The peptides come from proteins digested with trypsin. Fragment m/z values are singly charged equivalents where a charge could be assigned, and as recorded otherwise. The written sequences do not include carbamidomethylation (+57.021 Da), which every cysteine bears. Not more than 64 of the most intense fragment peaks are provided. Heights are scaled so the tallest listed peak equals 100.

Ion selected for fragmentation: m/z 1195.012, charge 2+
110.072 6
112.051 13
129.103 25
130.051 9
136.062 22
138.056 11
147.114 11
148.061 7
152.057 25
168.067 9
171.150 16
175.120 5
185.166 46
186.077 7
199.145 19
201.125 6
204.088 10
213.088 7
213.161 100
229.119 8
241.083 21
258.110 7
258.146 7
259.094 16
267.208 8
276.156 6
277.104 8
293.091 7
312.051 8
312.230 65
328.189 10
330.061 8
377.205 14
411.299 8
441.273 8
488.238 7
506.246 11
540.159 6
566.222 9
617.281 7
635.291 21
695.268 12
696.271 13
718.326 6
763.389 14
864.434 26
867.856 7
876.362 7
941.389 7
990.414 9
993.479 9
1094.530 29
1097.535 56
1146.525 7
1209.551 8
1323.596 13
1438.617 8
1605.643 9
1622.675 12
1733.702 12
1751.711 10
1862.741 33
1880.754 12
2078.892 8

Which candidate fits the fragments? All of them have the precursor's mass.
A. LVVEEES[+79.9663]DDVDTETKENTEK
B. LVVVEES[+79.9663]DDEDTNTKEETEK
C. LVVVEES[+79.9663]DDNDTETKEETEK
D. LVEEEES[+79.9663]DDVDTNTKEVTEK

LVVVEES[+79.9663]DDNDTETKEETEK, listed as C. Matched b and y ion counts: 6 for A, 12 for B, 15 for C and 4 for D.

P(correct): 99%
Matched peaks:
y1: 147.114
y2: 276.156
y3: 377.205
y4: 506.246
y5: 635.291
y6: 763.389
y7: 864.434
y8: 993.479
y9: 1094.530
y10: 1209.551
y11: 1323.596
y12: 1438.617
b2: 213.161
b3: 312.230
b4: 411.299
y1-H2O: 129.103
y2-H2O: 258.146
y4-H2O: 488.238
y5-H2O: 617.281
y14-H3PO4: 1622.675
y15-H3PO4: 1751.711
y15-H3PO4++: 876.362
y16-H3PO4: 1880.754
y17-H3PO4++: 990.414
y18-H3PO4: 2078.892
a2: 185.166
int VV-CO: 171.150
int VV: 199.145
int VE-CO: 201.125
int VE: 229.119
int EE-H2O: 241.083
int EE: 259.094
int VVE: 328.189